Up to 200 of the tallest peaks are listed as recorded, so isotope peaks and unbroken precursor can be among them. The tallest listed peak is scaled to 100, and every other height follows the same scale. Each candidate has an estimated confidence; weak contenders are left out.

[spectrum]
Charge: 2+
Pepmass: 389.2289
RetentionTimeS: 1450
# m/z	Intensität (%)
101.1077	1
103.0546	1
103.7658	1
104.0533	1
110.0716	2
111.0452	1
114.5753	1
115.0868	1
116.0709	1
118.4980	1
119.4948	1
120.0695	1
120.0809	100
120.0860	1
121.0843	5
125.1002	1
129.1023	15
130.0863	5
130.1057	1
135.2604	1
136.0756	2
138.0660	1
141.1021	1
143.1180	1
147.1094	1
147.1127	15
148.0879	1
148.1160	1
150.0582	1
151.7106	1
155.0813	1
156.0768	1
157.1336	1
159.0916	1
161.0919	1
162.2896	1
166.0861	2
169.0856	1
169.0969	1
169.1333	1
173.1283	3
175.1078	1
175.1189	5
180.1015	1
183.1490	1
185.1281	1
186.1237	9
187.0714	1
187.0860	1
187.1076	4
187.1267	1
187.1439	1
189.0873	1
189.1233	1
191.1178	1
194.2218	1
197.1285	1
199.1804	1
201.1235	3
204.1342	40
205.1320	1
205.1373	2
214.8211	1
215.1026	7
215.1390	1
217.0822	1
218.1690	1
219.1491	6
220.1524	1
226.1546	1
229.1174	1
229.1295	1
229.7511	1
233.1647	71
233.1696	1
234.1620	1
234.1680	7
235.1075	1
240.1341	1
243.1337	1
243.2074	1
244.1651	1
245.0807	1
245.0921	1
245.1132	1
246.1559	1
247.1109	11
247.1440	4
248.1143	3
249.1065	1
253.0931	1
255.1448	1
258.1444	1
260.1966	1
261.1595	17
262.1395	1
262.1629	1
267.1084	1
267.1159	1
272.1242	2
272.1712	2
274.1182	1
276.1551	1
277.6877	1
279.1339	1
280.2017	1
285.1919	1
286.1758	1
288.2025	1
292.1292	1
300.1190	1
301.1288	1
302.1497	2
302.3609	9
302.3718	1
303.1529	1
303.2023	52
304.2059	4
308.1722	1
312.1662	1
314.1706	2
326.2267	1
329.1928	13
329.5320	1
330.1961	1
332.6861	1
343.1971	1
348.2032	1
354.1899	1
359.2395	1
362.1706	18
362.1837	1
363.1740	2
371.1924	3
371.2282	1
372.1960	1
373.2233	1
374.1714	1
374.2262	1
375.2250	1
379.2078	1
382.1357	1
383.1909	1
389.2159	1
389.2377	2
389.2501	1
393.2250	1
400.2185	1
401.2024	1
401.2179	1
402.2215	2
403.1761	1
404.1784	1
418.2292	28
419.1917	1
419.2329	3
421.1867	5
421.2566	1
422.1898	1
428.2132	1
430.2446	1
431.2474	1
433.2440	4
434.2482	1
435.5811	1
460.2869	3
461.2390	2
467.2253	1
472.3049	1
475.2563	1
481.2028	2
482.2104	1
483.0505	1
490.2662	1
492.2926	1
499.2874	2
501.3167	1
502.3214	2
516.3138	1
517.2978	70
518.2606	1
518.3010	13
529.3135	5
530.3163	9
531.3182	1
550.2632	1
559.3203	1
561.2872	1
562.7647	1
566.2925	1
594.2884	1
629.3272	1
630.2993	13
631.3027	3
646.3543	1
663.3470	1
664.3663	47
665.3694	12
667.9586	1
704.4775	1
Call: LFVDVGK [0.99]
Mods: none
Intensity explained: 76%
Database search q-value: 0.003
Residues whose order the peaks leave open: none
Peak identities: 101.1077: imm(K), 120.0809: imm(F), 121.0843: imm(F) isotope, 129.1023: y1-H2O, 130.0863: y1-NH3, 130.1057: y1-H2O isotope, 147.1127: y1, 148.1160: y1 isotope, 186.1237: y2-H2O, 187.1076: y2-NH3, 204.1342: y2, 205.1373: y2 isotope, 215.1026: int(VD), 219.1491: int(FV-CO), 220.1524: int(FV-CO) isotope, 233.1647: a2, 234.1680: a2 isotope, 247.1440: int(FV), 261.1595: b2, 262.1629: b2 isotope, 272.1242: int(DVG), 285.1919: y3-H2O, 286.1758: y3-NH3, 303.2023: y3, 304.2059: y3 isotope, 314.1706: int(VDV), 332.6861: y6^2+, 362.1706: int(FVD), 363.1740: int(FVD) isotope, 371.1924: int(VDVG), 372.1960: int(VDVG) isotope, 400.2185: y4-H2O, 401.2024: y4-NH3, 418.2292: y4, 419.2329: y4 isotope, 461.2390: int(FVDV), 475.2563: b4, 499.2874: y5-H2O, 517.2978: y5, 518.3010: y5 isotope, 646.3543: y6-H2O, 664.3663: y6, 665.3694: y6 isotope

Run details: The sample analysed here came from Legionella pneumophila. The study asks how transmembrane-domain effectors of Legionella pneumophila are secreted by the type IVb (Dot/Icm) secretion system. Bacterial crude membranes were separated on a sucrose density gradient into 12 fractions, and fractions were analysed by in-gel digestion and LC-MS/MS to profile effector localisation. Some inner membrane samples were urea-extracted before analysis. Proteins were subjected to digestion with trypsin. Acquired on Q Exactive with HCD.